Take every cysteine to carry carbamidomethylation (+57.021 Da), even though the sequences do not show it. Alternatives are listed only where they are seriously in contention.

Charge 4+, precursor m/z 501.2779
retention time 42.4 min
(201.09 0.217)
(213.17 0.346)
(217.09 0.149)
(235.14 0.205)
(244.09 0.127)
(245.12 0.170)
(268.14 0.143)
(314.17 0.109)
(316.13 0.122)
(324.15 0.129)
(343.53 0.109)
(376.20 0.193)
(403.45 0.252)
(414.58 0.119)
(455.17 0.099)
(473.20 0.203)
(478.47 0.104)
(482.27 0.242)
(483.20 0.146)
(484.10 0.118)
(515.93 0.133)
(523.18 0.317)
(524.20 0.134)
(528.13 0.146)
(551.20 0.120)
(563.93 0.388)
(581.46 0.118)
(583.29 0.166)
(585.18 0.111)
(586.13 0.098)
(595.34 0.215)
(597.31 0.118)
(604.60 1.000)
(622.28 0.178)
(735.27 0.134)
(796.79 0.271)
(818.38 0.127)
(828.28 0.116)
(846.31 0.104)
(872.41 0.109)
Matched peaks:
- 376.20: y4
- 523.18: y5 +F
- 622.28: y6 +V
- 735.27: y7 +L
- 872.41: y8 +H
- 604.60: y11^2+ +PHT
- 403.45: y11^3+
- 563.93: y16^3+
- 213.17: b2 +LV
- 314.17: b3 +T
- 244.09: y2-H2O
- 245.12: y2-NH3
- 524.20: y5 13C
Sequence: LVTPGLVDPHTHLVFGGSR
How sure: 99%
Mods: none | Formula: C91H144N26O25 | Calculated monoisotopic mass: 2001.0796 Da | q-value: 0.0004 | Source protein: Imidazolonepropionase (hutI, P42084) | Protein positions: 71-89 | Neutral mass: 2001.082 Da | Order not fixed by the main ion series: L1-V2, P4-D8, P9-T11, G16-R19

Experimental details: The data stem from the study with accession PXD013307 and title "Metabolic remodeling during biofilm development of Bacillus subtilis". Taxonomy: Bacillus subtilis subsp. subtilis NCIB 3610 = ATCC 6051 = DSM 10. Sample conditions: strain: NCIB 3610; material: pellicle biofilm cells; time: 28 h. Enzyme used for proteolysis: trypsin. MS2 fragmentation method: HCD. MS2 resolution: low (0.5 m/z tolerance).